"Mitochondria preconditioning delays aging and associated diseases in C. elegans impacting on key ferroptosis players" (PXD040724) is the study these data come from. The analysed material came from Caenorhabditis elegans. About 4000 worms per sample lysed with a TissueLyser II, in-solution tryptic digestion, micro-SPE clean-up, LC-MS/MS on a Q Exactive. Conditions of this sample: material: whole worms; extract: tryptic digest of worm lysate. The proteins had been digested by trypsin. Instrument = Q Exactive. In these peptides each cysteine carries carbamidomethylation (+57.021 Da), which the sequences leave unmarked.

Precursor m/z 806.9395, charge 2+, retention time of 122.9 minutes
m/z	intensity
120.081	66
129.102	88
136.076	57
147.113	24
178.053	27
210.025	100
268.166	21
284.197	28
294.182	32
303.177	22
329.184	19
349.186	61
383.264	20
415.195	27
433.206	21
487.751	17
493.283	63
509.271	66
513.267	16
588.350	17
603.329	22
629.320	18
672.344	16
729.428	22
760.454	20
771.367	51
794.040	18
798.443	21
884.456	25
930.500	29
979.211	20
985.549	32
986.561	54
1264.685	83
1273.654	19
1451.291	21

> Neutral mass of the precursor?
1611.864 Da. Working: subtract the proton mass 1.00728 from the m/z, then multiply by 2.

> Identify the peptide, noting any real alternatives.
KGYPGLIIFDTNFK
Match probability: 99%

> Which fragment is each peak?
147.113 y1; 294.182 y2; 509.271 y4; 771.367 y6; 884.456 y7; 1264.685 y11; 349.186 b3; 729.428 b7; 603.329 b11(2+); 129.102 y1-H2O; 268.166 int. PGL; 284.197 int. GLI; 120.081 imm(F); 136.076 imm(Y)